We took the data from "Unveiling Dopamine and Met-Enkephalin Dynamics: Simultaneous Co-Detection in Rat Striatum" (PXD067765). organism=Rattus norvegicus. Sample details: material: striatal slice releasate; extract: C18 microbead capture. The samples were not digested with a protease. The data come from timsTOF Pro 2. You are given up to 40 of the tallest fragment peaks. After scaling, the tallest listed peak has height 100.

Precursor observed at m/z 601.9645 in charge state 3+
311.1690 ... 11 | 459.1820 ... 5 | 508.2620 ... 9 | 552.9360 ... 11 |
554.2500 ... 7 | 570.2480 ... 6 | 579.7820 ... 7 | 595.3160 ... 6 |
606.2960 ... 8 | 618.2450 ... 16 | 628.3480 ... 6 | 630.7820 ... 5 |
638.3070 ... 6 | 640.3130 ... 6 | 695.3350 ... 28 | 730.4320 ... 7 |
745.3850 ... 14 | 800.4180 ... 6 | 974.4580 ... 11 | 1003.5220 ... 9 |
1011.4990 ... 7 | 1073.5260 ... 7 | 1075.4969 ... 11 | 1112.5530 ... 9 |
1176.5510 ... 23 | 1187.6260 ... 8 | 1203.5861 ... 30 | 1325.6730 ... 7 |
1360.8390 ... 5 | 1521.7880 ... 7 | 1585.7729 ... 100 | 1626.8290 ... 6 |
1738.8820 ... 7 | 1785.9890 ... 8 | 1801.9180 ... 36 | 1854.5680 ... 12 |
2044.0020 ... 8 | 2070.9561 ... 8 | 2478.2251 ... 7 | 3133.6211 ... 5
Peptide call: FAPVNVTTEVKSVEM(ox)H
Match probability: 90%
Formula: C79H126N20O26S; Calculated monoisotopic mass: 1802.8873 Da; Error: -8.6 ppm; Share of listed intensity explained: 54%; Backbone bonds with an ion: 8 of 15; Neutral mass: 1802.872 Da
Peaks accounted for: [(1585.7729, "y14"), (695.3350, "y12++"), (1176.5510, "y10"), (618.2450, "y5"), (1075.4969, "y9"), (311.1690, "int(PVN)"), (552.9360, "y15+++"), (974.4580, "y8"), (1112.5530, "y10-CH4SO"), (554.2500, "y5-CH4SO"), (1325.6730, "y12-CH4SO"), (579.7820, "y10-H2O++"), (1011.4990, "y9-CH4SO"), (1521.7880, "y14-CH4SO"), (638.3070, "y11++"), (628.3480, "b6")]